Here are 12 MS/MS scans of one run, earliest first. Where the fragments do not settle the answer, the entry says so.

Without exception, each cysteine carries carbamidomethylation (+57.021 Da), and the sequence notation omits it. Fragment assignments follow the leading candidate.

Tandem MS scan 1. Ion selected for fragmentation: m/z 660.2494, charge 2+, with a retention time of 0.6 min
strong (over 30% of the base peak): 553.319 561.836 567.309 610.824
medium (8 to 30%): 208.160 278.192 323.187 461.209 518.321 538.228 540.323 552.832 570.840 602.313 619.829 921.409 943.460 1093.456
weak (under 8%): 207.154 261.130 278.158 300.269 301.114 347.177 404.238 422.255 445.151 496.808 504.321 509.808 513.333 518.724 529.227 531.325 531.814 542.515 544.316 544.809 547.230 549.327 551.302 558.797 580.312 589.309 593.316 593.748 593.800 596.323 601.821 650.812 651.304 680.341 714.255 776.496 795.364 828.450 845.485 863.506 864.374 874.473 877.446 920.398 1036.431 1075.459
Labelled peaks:
208.160: y2
301.114: b4
323.187: y3
422.255: y4
461.209: y9-H3PO4++
518.724: y10-H3PO4++
547.230: y11-H3PO4++
551.302: y5
680.341: y6
795.364: y7
921.409: y9-H3PO4
1036.431: y10-H3PO4
1093.456: y11-H3PO4
Match: GAGDGS(ph)DEEVDGK(+4)
How sure: 0.99
Runners-up: none
Precursor mass error: -1.6 ppm
Intensity explained: 14%
Protein: Myosin-9 (MYH9, P35579)
Protein's organism: Homo sapiens

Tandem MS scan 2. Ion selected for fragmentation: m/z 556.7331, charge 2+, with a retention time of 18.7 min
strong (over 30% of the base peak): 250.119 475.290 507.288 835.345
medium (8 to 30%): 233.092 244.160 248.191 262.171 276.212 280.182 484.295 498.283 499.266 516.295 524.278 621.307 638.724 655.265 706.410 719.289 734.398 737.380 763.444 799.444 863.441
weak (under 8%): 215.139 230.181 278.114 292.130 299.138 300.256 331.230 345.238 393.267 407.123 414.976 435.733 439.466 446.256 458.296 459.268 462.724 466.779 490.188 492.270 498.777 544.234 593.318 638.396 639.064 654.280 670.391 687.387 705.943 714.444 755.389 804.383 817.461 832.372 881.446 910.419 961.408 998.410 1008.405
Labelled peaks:
230.181: y2-H2O
248.191: y2
250.119: a2
278.114: b2
331.230: y3-H3PO4
446.256: y4-H3PO4
544.234: y4
654.280: y5-H2O
655.265: y5-NH3
737.380: y6-H3PO4
835.345: y6
998.410: y7
Match: NYYQDT(ph)PK(+4)
How sure: 0.99
Runners-up: none
Precursor mass error: -0.8 ppm
Intensity explained: 21%
Protein: Nucleolar protein 16 (NOP16, Q9Y3C1)
Protein's organism: Homo sapiens

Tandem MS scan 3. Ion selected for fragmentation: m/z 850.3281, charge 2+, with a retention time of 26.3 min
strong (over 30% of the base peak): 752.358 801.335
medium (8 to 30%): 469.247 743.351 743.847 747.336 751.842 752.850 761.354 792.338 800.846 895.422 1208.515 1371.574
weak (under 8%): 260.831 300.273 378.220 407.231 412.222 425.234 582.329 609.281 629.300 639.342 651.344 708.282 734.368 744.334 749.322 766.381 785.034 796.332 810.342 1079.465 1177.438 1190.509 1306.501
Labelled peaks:
412.222: y4
425.234: b3
469.247: y5
582.329: y6
609.281: b5-H3PO4
651.344: y7-H3PO4
749.322: y7
766.381: y8-H3PO4
801.335: parent-H3PO4++
895.422: y9-H3PO4
1177.438: y11-H3PO4
1306.501: y12-H3PO4
Match: K(+4)YES(ph)DEDS(ph)LGSSGR(+6)
How sure: 0.99
Runners-up: none
Precursor mass error: -0.2 ppm
Intensity explained: 28%
Protein: Eukaryotic elongation factor 2 kinase (EEF2K, O00418)
Protein's organism: Homo sapiens

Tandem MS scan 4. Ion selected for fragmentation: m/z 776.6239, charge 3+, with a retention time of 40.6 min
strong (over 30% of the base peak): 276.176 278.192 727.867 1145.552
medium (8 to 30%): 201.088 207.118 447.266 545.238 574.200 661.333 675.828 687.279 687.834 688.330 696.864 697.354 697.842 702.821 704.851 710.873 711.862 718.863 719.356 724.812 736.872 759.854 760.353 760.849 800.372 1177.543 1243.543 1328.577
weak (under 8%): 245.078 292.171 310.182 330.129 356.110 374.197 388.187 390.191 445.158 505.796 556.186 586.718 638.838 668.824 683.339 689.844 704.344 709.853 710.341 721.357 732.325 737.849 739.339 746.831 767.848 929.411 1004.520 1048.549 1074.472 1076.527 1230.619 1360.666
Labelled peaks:
586.718: b10-H3PO4++
800.372: y6
929.411: y7
Match: K(+4)SLDS(ph)DES(ph)EDEEDDYQQK(+4)
How sure: 0.25
Runners-up: K(+4)S(ph)LDSDES(ph)EDEEDDYQQK(+4) (confidence 0.20); K(+4)S(ph)LDS(ph)DESEDEEDDYQQK(+4) (confidence 0.15)
The fragments leave the site open.

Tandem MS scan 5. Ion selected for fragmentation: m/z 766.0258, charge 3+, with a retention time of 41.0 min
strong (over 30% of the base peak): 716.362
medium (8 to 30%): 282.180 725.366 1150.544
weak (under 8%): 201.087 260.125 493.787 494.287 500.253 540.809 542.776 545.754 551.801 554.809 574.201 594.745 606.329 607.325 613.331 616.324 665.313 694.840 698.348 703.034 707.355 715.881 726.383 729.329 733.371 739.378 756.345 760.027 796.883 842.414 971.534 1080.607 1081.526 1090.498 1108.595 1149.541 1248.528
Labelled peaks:
260.125: y3
545.754: y11-H3PO4++
554.809: b11++
594.745: y11++
606.329: y6
733.371: parent-H3PO4+++
760.027: parent-H2O+++
796.883: b16-H3PO4++
971.534: b10
1080.607: a11
1090.498: y11-H3PO4
1108.595: b11
Match: GNLELR(+6)PGGAHPGTCS(ph)PSR(+6)PGS
How sure: 0.55
Runners-up: GNLELR(+6)PGGAHPGT(ph)CSPSR(+6)PGS (confidence 0.05)
The fragments leave the site open.

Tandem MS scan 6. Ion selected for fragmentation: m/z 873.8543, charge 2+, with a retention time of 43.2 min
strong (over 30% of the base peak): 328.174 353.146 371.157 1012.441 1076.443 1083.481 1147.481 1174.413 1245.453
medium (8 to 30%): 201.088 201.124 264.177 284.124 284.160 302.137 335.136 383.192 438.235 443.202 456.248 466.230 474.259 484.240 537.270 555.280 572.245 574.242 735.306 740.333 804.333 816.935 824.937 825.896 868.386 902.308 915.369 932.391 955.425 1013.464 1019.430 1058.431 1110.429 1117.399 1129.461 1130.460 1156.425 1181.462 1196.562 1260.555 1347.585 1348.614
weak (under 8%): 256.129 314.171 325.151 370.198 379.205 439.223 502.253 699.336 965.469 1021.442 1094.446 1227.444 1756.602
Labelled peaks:
201.088: b2
201.124: internal SL
264.177: y2-CH4SO
284.124: b3-H2O
302.137: b3
328.174: y2
371.157: b4-H2O
379.205: y3-CH4SO
443.202: y3
474.259: a5
484.240: b5-H2O
502.253: b5
555.280: b6-H2O
572.245: y4
574.242: y10-H3PO4++
699.336: b8-H2O
735.306: y5
804.333: y6-H3PO4
902.308: y6
932.391: y7-H3PO4
1019.430: y8-H3PO4
1076.443: y9-H3PO4
1117.399: y8
1147.481: y10-H3PO4
1156.425: y9-H2O
1174.413: y9
1181.462: y10-CH4SO
1227.444: y10-H2O
1245.453: y10
1260.555: y11-H3PO4
1347.585: y12-H3PO4
Match: EATSLAGSQS(ph)YEDM(ox)R(+6)
How sure: 0.99
Runners-up: none
Precursor mass error: +1.7 ppm
Intensity explained: 58%
Protein: Isoform 2 of B-lymphocyte antigen CD19 (CD19, P15391-2)
Protein's organism: Homo sapiens

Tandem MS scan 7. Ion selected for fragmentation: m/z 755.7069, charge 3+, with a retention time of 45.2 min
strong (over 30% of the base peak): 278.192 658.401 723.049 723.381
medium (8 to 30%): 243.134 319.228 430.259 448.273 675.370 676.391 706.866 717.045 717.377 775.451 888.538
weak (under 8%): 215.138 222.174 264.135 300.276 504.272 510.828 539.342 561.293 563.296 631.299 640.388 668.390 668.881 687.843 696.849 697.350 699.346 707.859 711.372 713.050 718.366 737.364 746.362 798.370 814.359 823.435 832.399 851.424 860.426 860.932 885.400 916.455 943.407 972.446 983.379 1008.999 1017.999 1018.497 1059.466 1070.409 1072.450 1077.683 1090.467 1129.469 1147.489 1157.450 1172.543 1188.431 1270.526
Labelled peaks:
222.174: y2
319.228: y3
430.259: y4-H2O
448.273: y4
504.272: b5
510.828: y9++
539.342: y10++
561.293: b6
563.296: y5
631.299: b7-NH3
668.390: y12++
676.391: y6
696.849: b14-H3PO4++
717.377: y13-NH3++
723.049: parent-H3PO4+++
723.381: parent-H3PO4+++ isotope
775.451: y7
860.426: b17-H3PO4++
860.932: b17-H3PO4++ isotope
888.538: y8
972.446: y18-H2O++
1008.999: b20-H3PO4++
1017.999: y20-H3PO4++
1018.497: y20-H3PO4++ isotope
1077.683: y10
1090.467: b11-H3PO4
1147.489: b12-H3PO4
1188.431: b11
Match: K(+4)GNAEGSS(ph)DEEGK(+4)LVIDEPAK(+4)
How sure: 0.80
Runners-up: K(+4)GNAEGS(ph)SDEEGK(+4)LVIDEPAK(+4) (confidence 0.20)
The fragments leave the site open.
Protein: Hepatoma-derived growth factor (HDGF, P51858)
Protein's organism: Homo sapiens

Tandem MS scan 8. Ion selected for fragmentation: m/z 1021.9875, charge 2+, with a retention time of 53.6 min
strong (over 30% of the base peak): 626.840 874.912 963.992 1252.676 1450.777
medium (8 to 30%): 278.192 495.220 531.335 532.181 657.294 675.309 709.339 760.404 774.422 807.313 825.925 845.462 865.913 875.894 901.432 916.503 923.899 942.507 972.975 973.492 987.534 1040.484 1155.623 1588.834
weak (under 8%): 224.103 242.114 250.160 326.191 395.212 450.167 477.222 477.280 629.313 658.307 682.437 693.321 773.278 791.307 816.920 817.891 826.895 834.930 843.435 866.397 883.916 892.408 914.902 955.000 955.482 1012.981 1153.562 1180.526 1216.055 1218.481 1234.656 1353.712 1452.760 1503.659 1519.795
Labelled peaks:
224.103: b3-H2O
242.114: b3
278.192: y2
495.220: b6-H3PO4
626.840: y13++
693.321: b8-H3PO4
760.404: y16-H3PO4++
774.422: y7
845.462: y8
901.432: y18++
916.503: y9
987.534: y10
1012.981: parent-H2O++
1155.623: y12
1234.656: y13-H2O
1252.676: y13
1353.712: y14
1450.777: y15
1519.795: y16-H3PO4
Match: GPSPSS(ph)PTPPAAAAPAEQAPR(+6)
How sure: 0.98
Runners-up: none
Precursor mass error: +1.9 ppm
Intensity explained: 48%
Protein: Glucocorticoid-induced transcript 1 protein (GLCCI1, Q86VQ1)
Protein's organism: Homo sapiens

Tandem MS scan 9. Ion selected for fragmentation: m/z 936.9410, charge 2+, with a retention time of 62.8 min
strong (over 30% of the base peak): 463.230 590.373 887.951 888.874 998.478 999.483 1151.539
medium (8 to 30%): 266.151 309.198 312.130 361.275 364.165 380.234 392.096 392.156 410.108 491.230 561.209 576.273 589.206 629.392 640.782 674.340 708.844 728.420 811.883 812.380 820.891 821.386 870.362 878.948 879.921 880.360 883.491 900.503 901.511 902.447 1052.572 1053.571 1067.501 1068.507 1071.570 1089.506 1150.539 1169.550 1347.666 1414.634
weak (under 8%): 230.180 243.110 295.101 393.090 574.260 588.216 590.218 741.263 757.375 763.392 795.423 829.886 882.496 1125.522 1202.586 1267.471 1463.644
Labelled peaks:
230.180: b2
361.275: y3
629.392: y7-H3PO4
708.844: y14-H3PO4++
887.951: parent-H3PO4++
1089.506: y11-H3PO4
1202.586: y12-H3PO4
1414.634: b14-H3PO4
Match: K(+4)PEDVLDDDDAGS(ph)APLK(+4)
How sure: 0.85
Runners-up: none
Precursor mass error: +1.8 ppm
Intensity explained: 15%
Protein: Basigin (BSG, P35613)
Protein's organism: Homo sapiens

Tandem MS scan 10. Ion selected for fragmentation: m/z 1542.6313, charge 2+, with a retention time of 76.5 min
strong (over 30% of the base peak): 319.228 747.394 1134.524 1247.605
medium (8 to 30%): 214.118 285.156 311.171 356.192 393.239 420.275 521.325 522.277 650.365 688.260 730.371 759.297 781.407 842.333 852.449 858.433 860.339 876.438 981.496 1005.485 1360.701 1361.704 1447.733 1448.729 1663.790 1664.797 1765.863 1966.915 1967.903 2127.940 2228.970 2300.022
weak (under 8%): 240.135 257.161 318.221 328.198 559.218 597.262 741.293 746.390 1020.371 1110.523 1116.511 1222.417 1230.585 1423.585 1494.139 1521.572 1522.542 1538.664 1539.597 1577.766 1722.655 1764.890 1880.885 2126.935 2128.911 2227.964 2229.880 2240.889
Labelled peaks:
393.239: y3
522.277: y4
559.218: b5-H3PO4
597.262: internal PQENQ
688.260: b6-H3PO4
730.371: y6-NH3
747.394: y6
759.297: b7-H3PO4
858.433: y7-H2O
860.339: b8-H3PO4
876.438: y7
1005.485: y8
1020.371: b9-H3PO4
1116.511: y9-H2O
1134.524: y9
1222.417: b11-H3PO4
1230.585: y10-NH3
1247.605: y10
1360.701: y11
1361.704: y11 isotope
1447.733: y12
1448.729: y12 isotope
1663.790: y14
1664.797: y14 isotope
1966.915: y17
1967.903: y17 isotope
2126.935: y18
2127.940: y18 isotope
2227.964: y19
2228.970: y19 isotope
Match: S(ph)ISCEEATCSDTSESILEEEPQENQK(+4)
How sure: 0.55
Runners-up: SIS(ph)CEEATCSDTSESILEEEPQENQK(+4) (confidence 0.40)
The fragments leave the site open.
Protein: Unconventional prefoldin RPB5 interactor 1 (URI1, O94763)
Protein's organism: Homo sapiens

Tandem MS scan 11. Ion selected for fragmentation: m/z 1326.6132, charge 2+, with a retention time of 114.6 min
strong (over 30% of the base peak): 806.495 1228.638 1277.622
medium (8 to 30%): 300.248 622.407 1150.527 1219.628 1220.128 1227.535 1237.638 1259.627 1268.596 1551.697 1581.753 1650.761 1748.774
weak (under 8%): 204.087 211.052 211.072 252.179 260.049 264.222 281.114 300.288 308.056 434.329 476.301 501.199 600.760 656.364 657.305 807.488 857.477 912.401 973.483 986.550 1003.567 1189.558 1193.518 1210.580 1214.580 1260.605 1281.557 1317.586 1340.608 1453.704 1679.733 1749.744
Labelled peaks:
264.222: y2
434.329: y4
622.407: y6
806.495: y8
912.401: b9-H3PO4
973.483: y9
1003.567: y10-H3PO4
1193.518: y22-NH3++
1227.535: b12-H3PO4
1277.622: parent-H3PO4++
1340.608: b13-H3PO4
1453.704: b14-H3PO4
1551.697: b14
1581.753: b15-H3PO4
1679.733: b15
1748.774: b16-H3PO4
Match: R(+6)SDS(ph)SGGYNLSDIIQS(ph)PSSTGLLK(+4)
How sure: 0.25
Runners-up: R(+6)SDSS(ph)GGYNLSDIIQS(ph)PSSTGLLK(+4) (confidence 0.25); R(+6)S(ph)DSSGGYNLSDIIQS(ph)PSSTGLLK(+4) (confidence 0.25); R(+6)SDSSGGYNLS(ph)DIIQS(ph)PSSTGLLK(+4) (confidence 0.15)
The fragments leave the site open.
Protein: Inhibitor of Bruton tyrosine kinase (IBTK, Q9P2D0)
Protein's organism: Homo sapiens

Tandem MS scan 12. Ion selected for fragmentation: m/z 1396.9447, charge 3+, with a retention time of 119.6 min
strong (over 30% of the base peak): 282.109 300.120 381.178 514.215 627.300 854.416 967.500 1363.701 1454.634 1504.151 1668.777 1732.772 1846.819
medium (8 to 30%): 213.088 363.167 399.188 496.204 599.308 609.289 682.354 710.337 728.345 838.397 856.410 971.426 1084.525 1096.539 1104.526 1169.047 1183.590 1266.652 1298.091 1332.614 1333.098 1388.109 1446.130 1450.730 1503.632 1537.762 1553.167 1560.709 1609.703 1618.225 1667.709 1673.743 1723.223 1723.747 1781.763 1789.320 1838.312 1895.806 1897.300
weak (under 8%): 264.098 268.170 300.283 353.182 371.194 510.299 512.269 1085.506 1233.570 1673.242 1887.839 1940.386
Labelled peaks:
213.088: b2
268.170: y2
282.109: b3-H2O
300.120: b3
371.194: a4
381.178: b4-H2O
399.188: b4
496.204: b5-H2O
510.299: y4
512.269: internal PSVDI
514.215: b5
599.308: a6
609.289: b6-H2O
627.300: b6
682.354: y12++
710.337: b7-H2O
728.345: b7
838.397: b8-H2O
854.416: y7
856.410: b8
967.500: y8
971.426: b9
1084.525: b10
1096.539: y9
1104.526: y19++
1169.047: y20++
1183.590: b11
1233.570: y21++
1266.652: y11
1298.091: y22++
1332.614: y23-H3PO4++
1363.701: y12
1446.130: y24++
1450.730: y13
1454.634: y25-H3PO4++
1503.632: y25++
1537.762: y14
1553.167: y26++
1560.709: y27-H3PO4++
1609.703: y27++
1618.225: y28-H3PO4++
1732.772: y30-H3PO4++
1781.763: y30++
1789.320: y31-H3PO4++
1838.312: y31++
1846.819: y32-H3PO4++
1895.806: y32++
Match: DPSVDITQDLVDES(ph)EEER(+6)FDDMSSPGLELPSCELSR(+6)
How sure: 0.99
Runners-up: none
Precursor mass error: +0.2 ppm
Intensity explained: 83%
Protein: Serine/threonine-protein phosphatase 4 regulatory subunit 3A (PPP4R3A, Q6IN85)
Protein's organism: Homo sapiens

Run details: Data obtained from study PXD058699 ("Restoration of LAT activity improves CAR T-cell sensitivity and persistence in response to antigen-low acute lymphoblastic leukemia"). The analysed material came from Homo sapiens. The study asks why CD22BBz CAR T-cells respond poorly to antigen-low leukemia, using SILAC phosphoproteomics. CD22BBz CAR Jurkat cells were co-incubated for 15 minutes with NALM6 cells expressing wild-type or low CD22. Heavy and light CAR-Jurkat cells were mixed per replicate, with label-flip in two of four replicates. Sample conditions: strain: Jurkat (CD22BBz CAR clone) co-incubated with NALM6; material: cells; time: 15 min co-incubation; extract: phosphopeptides (TiO2 and Fe-NTA enrichment); fraction: high pH fraction 5. For digestion, trypsin was used. The instrument in this experiment was Q Exactive HF-X; ions were fragmented by HCD.